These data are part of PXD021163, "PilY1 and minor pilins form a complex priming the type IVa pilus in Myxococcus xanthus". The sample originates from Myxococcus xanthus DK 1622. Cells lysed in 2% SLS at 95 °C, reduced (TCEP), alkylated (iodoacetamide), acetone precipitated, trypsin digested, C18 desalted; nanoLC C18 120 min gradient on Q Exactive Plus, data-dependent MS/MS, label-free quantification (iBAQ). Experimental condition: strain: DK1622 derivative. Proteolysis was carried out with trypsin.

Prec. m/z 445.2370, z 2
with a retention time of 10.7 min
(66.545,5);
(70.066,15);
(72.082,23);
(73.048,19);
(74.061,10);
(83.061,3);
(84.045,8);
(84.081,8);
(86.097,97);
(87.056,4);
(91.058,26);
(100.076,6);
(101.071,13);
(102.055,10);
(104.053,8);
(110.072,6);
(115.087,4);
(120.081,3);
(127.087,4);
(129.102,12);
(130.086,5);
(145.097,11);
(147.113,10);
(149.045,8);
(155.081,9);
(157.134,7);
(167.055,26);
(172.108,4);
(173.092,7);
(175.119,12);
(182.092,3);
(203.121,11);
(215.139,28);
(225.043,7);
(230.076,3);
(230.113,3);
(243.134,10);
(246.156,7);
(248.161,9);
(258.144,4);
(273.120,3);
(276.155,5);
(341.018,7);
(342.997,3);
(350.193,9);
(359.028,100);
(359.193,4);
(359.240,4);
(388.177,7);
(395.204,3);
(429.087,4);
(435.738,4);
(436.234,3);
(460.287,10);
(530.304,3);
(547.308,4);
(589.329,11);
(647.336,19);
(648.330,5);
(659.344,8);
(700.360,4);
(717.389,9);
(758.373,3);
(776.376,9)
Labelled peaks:
  175.119 y(1) +R
  246.156 y(2) +A
  359.240 y(3) +L
  460.287 y(4) +T
  589.329 y(5) +E
  717.389 y(6) +Q
  173.092 b(2) +AT
  700.360 y(6)-NH3
  350.193 y(6)-H2O++
  155.081 b(2)-H2O
  145.097 a(2)
  436.234 parent-H2O++
  74.061 imm. T
  84.045 imm. E-H2O
  86.097 imm. L/I
  101.071 imm. Q
  102.055 imm. E
Peptide: ATQETLAR (probable)
PTMs: none
Molecular formula: C36H64N12O14
Precursor error: -7.9 ppm
Matched intensity: 33%
Cleavages seen: 6 of 7
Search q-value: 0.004
Protein: ATP synthase subunit alpha (atpA, Q1CWT2)
Residues: 405-412
Taxon: Myxococcus xanthus